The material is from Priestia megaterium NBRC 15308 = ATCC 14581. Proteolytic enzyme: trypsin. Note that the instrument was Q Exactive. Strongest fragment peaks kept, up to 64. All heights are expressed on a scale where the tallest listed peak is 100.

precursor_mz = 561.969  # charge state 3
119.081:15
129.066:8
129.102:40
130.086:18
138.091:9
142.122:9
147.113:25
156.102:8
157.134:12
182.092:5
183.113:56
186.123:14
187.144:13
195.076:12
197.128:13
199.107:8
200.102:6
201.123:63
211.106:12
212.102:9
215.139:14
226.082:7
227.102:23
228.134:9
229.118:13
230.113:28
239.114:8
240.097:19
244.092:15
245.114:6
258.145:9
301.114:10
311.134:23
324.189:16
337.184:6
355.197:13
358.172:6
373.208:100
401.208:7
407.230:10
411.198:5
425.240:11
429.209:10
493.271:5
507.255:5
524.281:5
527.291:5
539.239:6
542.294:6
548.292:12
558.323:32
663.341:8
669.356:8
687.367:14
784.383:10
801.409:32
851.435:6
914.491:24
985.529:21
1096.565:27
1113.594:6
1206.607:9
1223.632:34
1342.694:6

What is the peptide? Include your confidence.
EVLTQQALNEGKPEK, 0.99

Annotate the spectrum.
  147.113 y1 +K
  373.208 y3 +PE
  558.323 y5 +GK
  687.367 y6 +E
  801.409 y7 +N
  401.208 y7^2
  914.491 y8 +L
  985.529 y9 +A
  493.271 y9^2
  1113.594 y10 +Q
  1342.694 y12 +TQ
  229.118 b2 +EV
  129.102 y1-18
  130.086 y1-17
  258.145 y2-18
  355.197 y3-18
  669.356 y6-18
  784.383 y7-17
  1096.565 y10-17
  548.292 y10-18^2
  1223.632 y11-18
  663.341 y12-17^2
  211.106 b2-18
  324.189 b3-18
  425.240 b4-18
  201.123 a2
  186.123 internal-GK
  187.144 internal-LT-28
  197.128 internal-LT-18
  199.107 internal-PE-28
  200.102 internal-QA
  212.102 internal-TQ-18
  215.139 internal-LT
  226.082 internal-NE-18
  227.102 internal-PE
  228.134 internal-LN
  230.113 internal-TQ
  244.092 internal-NE
  301.114 internal-NEG
  358.172 internal-TQQ
  429.209 internal-TQQA